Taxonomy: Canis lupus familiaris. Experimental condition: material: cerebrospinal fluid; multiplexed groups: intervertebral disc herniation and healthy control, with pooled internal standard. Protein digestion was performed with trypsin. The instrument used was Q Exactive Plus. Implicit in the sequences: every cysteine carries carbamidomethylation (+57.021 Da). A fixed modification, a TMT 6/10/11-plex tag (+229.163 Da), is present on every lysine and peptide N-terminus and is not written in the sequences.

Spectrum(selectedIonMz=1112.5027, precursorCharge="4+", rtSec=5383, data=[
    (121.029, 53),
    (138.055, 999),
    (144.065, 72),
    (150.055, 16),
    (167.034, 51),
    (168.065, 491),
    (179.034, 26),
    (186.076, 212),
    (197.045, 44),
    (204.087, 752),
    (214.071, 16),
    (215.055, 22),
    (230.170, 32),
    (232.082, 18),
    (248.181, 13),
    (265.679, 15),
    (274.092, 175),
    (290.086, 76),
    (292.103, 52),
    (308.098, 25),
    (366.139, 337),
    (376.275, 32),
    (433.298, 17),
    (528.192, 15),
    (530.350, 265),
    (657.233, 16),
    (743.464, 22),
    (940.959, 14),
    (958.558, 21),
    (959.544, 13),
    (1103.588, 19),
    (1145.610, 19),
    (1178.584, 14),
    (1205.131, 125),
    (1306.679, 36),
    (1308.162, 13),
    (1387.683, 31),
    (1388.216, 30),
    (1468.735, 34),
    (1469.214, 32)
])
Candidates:
1. NSSLCALCIGSANVPGK plus an N-glycan near 2239 Da; its composition is open, taking the precursor as the M+2 isotope peak - fairly high, 90%
Measured neutral mass: 4445.982 Da
Peaks accounted for: 138.06 -> oxonium HexNAc fragment; 204.09 -> oxonium HexNAc; 168.07 -> oxonium HexNAc-2H2O; 366.14 -> oxonium HexHexNAc; 530.35 -> y3; 186.08 -> oxonium HexNAc-H2O; 1205.13 -> Y1^2; 144.07 -> oxonium HexNAc fragment; 1306.68 -> Y2^2; 1468.74 -> Y4^2; 230.17 -> tag ion; 376.28 -> y1; 1387.68 -> Y3^2; 743.46 -> y5; 958.56 -> y8; 1103.59 -> Y0^2; 433.30 -> y2; 528.19 -> oxonium Hex2HexNAc; 265.68 -> y3^2